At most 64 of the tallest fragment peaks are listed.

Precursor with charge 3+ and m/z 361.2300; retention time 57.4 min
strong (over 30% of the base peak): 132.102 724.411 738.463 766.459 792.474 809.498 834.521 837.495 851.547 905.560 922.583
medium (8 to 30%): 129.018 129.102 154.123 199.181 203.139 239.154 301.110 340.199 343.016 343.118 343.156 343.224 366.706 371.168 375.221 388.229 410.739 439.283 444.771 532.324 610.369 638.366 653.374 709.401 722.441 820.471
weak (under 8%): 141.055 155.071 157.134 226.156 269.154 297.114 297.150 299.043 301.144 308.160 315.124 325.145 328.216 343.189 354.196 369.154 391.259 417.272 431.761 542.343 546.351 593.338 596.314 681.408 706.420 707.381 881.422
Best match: KPNKGQLIAL
Confidence: 0.90
Mods: none | Precursor error: +2.4 ppm | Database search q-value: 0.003 | Source protein: Sodium channel protein type 7 subunit alpha (SCN7A, Q01118) | Protein's organism: Homo sapiens | Measured neutral mass: 1080.668 Da
What each peak is: y1 at 132.102; y2 at 203.139; b2 at 226.156; b3 at 340.199; b7-NH3++ at 375.221; b8-NH3++ at 431.761; b6 at 653.374; a7 at 738.463; b7 at 766.459

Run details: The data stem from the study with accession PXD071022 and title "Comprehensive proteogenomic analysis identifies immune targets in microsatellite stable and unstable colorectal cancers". Sample: Homo sapiens. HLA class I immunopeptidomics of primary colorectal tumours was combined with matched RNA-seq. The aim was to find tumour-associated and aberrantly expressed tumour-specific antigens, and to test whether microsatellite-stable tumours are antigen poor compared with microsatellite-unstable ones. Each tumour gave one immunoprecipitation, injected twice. Sample details: material: primary tumor tissue (colon); clinical group: gastrointestinal stromal tumor; extract: HLA class I peptides (W6/32 immunoprecipitation). No enzymatic digestion preceded the measurement of these peptides. Acquired on Orbitrap Ascend.